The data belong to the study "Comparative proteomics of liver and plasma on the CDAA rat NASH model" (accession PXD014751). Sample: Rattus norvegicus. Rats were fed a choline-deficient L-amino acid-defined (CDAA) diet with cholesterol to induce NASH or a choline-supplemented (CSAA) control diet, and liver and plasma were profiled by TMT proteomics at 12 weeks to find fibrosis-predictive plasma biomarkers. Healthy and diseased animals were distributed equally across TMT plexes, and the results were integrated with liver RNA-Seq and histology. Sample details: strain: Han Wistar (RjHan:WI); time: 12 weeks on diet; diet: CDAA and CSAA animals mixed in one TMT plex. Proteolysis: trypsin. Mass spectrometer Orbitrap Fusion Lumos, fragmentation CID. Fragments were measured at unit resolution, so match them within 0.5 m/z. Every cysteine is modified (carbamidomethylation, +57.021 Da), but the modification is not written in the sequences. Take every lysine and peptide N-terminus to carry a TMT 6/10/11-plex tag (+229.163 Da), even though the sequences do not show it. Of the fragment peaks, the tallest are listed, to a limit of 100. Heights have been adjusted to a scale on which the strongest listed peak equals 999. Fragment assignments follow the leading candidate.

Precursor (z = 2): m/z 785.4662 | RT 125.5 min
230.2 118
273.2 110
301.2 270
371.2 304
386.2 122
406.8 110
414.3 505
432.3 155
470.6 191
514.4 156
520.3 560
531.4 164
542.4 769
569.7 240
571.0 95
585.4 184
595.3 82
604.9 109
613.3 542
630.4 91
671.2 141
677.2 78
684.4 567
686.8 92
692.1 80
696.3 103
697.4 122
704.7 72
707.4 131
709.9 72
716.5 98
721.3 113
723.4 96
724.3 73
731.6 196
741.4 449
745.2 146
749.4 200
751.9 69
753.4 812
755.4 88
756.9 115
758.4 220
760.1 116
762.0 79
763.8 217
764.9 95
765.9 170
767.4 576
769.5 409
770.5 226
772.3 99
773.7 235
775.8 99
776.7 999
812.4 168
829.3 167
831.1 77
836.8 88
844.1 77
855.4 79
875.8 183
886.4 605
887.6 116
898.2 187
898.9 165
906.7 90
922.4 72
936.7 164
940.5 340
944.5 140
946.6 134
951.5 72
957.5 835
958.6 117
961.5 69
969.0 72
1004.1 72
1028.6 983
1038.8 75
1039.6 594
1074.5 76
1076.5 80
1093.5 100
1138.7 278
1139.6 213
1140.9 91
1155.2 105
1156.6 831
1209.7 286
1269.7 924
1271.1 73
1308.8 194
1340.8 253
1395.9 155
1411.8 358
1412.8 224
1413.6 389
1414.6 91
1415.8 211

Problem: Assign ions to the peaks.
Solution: 432.3 y4; 531.4 y5; 630.4 y6; 758.4 y7; 886.4 y9; 957.5 y10; 1028.6 y11; 1156.6 y12; 1269.7 y13; 301.2 b1; 414.3 b2; 542.4 b3; 613.3 b4; 684.4 b5; 741.4 b6; 940.5 b8; 1039.6 b9; 1138.7 b10; 1209.7 b11; 1308.8 b12; 1395.9 b13; 723.4 b6-H2O; 273.2 a1; 386.2 a2; 514.4 a3; 585.4 a4; 812.4 b7 or y8-NH3; 776.7 parent-H2O²⁺; 887.6 y9 13C; 958.6 y10 13C

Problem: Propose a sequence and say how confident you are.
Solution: ALQAAGAQVVAVSR, 99%

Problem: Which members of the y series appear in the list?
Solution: y4, y5, y6, y7, y9, y10, y11, y12 and y13.

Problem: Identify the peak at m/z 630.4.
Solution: You are looking at y6 at m/z 630.4, which corresponds to the last 6 residues (VVAVSR), charge 1+.